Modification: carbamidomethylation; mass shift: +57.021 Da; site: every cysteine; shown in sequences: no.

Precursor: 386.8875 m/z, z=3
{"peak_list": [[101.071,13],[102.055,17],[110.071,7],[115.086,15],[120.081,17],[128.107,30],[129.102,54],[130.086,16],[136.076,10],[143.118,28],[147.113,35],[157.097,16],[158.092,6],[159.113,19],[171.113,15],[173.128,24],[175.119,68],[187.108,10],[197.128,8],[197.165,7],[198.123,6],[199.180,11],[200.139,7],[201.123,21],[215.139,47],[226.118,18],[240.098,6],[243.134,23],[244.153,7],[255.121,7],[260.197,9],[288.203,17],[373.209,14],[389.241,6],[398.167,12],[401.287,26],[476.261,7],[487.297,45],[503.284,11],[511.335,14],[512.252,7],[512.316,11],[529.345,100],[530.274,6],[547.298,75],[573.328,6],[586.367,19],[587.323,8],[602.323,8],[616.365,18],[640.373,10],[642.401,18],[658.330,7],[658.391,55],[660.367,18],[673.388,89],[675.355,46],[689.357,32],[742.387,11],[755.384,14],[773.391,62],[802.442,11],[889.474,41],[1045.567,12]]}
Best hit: LGVSLSDPSKR
Probability correct: 0.99
Modifications: none
Calculated mass: 1157.6404 Da
Precursor error: +0.2 ppm
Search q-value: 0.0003
Observed mass: 1157.641 Da
Peak assignments:
175.12,y_1
487.30,y_4
244.15,y_4^2
602.32,y_5
689.36,y_6
802.44,y_7
889.47,y_8
1045.57,y_10
171.11,b_2
158.09,y_1-17
143.12,a_2

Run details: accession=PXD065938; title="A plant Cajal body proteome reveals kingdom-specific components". The specimen is from Nicotiana benthamiana. Sample conditions: material: leaf nuclear fractions and isolated Cajal bodies; extract: fluorescence-activated sorted nuclei and particles, crosslink reversed; method: label-free, Orbitrap Exploris 480, top20 HCD; pooled peak list. For digestion, trypsin was used. These are deconvoluted peaks, so an ion of higher charge, the precursor included, can appear at its 1+ m/z.